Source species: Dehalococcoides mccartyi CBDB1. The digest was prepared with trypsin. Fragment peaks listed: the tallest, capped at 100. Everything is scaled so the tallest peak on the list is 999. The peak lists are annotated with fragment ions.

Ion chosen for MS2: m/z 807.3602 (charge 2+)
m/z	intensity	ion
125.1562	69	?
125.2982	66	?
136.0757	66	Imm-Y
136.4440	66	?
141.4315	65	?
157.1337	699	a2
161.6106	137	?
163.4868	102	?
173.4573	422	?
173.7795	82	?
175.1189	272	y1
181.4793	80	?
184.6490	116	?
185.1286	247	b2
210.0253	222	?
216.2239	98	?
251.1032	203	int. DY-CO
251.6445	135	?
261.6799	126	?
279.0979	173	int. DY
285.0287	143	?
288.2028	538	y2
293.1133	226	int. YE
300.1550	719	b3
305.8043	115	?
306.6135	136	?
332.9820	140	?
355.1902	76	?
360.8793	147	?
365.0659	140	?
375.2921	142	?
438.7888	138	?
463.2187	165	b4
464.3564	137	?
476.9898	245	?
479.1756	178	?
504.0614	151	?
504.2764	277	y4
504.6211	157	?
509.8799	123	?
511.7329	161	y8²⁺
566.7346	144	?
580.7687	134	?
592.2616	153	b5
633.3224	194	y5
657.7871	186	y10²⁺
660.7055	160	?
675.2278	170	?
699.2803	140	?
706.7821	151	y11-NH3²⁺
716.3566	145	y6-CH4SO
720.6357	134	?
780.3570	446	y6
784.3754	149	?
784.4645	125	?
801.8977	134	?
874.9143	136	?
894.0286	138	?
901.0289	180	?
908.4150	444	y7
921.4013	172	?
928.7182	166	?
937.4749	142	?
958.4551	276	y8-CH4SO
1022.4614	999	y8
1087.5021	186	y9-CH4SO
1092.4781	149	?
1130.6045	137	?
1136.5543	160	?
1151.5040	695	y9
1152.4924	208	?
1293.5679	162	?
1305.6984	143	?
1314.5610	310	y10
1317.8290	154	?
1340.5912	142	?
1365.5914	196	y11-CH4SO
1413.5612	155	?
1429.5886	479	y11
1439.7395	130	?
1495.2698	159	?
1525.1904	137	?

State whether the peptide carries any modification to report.
Yes, modified as follows: oxidation on M8.

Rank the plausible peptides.
AIDYENQM[+15.9949]ESEIR, confident, 99%